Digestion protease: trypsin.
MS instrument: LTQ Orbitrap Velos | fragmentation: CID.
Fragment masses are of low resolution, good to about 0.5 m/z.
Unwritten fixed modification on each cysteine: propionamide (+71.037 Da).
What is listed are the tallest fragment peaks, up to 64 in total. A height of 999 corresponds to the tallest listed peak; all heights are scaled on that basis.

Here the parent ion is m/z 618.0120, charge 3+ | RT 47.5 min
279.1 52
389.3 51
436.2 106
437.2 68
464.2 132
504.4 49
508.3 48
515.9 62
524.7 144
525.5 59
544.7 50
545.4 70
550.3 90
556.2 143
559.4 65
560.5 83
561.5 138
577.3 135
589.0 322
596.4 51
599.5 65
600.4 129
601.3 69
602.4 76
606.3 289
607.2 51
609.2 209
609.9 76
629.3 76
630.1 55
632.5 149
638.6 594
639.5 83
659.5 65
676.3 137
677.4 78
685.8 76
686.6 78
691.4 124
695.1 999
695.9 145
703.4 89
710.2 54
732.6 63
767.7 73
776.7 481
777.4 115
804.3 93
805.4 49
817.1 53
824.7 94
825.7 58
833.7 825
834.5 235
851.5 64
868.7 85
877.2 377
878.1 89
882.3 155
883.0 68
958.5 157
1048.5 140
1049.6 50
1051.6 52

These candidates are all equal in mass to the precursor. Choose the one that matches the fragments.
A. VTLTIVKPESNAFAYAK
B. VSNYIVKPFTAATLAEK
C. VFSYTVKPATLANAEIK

B
Match counts for b and y ions: 3 for A, 15 for B and 5 for C.

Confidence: 0.99
Fragment annotation: a(4) 436.2; b(4) 464.2; y(10)++ or b(9)++ 524.7; y(15)+++ 556.2; y(5) 561.5; b(5) 577.3; y(11)++ 589.0; y(12)++ 638.6; b(6) 676.3; b(6) 13C 677.4; y(13)++ 695.1; y(7) 703.4; y(14)++ 776.7; y(8) or b(7) 804.3; y(15)++ 833.7; y(16)++ 877.2; y(10) or b(9) 1048.5